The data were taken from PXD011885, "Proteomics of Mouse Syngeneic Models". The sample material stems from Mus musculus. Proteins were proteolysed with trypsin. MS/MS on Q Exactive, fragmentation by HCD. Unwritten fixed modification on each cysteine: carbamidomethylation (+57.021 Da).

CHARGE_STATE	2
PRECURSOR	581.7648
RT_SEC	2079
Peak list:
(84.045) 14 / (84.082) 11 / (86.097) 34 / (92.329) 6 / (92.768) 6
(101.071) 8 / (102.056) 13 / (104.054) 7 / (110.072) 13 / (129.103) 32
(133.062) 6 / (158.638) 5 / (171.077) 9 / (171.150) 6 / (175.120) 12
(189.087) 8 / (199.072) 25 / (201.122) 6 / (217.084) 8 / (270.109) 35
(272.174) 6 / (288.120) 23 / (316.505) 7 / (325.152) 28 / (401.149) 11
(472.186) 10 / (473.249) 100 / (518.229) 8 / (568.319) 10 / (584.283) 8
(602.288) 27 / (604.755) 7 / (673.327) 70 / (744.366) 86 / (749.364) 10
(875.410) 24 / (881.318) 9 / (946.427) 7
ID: ESAMAAEPGGSR 0.99
Error: +5.7 ppm
Cleavages seen: 7 of 11
Source protein: Nesprin-2 (Syne2, Q6ZWQ0)
Protein positions: 693-704
Organism: Mus musculus
Precursor neutral mass: 1161.515 Da
Peak identities: 84.05: imm. E-H2O, 102.06: a1, 104.05: imm. M, 175.12: y1, 189.09: a2, 199.07: b2-H2O, 217.08: b2, 270.11: b3-H2O, 288.12: b3, 401.15: b4-H2O, 472.19: b5-H2O, 473.25: y5, 584.28: y6-H2O, 602.29: y6, 673.33: y7, 744.37: y8, 875.41: y9